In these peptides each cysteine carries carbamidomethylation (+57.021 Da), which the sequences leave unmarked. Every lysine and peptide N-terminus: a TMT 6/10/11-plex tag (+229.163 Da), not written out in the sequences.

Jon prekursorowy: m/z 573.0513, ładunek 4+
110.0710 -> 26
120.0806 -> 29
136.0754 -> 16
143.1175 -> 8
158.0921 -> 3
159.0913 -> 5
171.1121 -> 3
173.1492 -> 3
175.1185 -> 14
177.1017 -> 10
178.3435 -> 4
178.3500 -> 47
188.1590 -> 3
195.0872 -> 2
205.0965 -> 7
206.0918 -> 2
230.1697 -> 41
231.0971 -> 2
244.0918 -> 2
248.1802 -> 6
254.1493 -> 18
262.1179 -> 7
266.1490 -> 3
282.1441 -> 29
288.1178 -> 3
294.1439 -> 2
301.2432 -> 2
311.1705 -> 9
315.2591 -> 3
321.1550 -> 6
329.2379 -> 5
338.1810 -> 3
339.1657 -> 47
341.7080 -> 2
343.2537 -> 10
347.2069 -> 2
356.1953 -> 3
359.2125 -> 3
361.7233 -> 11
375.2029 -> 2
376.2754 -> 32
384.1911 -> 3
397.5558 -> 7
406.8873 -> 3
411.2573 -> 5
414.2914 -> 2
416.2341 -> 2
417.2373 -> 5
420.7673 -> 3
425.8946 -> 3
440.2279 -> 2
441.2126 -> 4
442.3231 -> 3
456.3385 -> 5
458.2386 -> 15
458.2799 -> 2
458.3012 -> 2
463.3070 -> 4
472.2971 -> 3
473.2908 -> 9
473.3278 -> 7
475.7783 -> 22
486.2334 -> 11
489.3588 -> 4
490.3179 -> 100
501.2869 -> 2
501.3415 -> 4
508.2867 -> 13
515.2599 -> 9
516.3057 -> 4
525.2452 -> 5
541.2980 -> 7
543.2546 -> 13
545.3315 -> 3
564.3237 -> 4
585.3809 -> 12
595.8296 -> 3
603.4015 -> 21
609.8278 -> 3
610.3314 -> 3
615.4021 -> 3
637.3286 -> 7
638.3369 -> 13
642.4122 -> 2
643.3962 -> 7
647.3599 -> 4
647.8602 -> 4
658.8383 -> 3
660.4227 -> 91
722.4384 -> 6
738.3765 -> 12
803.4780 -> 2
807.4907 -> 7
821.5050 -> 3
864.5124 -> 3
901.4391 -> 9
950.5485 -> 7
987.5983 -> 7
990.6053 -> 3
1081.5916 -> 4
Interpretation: LLEHVEMHGLYTEGLYR
Match confidence: confident, 99%
Modified residues: only the fixed ones
Calculated mass: 2288.1826 Da
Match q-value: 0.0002
Stretches of unproven order: G14-L15
Peak assignments: 110.0710 -> immonium H, 136.0754 -> immonium Y, 158.0921 -> y1-NH3+, 175.1185 -> y1+, 230.1697 -> cleaved tag, 288.1178 -> internal TEG, 315.2591 -> a1+, 321.1550 -> y2-NH3+, 338.1810 -> y2+, 343.2537 -> b1+, 361.7233 -> b4++, 406.8873 -> b8+++, 411.2573 -> b5++, 425.8946 -> b9+++, 456.3385 -> b2+, 475.7783 -> b6++, 508.2867 -> y4+, 541.2980 -> b7++, 585.3809 -> b3+, 609.8278 -> b8++, 610.3314 -> b8++ 13C, 637.3286 -> y5+, 638.3369 -> b9++, 722.4384 -> b4+, 738.3765 -> y6+, 821.5050 -> b5+, 901.4391 -> y7+, 950.5485 -> b6+, 1081.5916 -> b7+

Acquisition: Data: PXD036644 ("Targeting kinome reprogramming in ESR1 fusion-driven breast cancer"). The study's record names Homo sapiens and Mus musculus. The sample: material: patient-derived xenograft tumor; clinical group: ER-positive breast cancer; fraction: 05. For digestion, trypsin was used. Spectra were acquired by HCD fragmentation; the instrument was LTQ Orbitrap.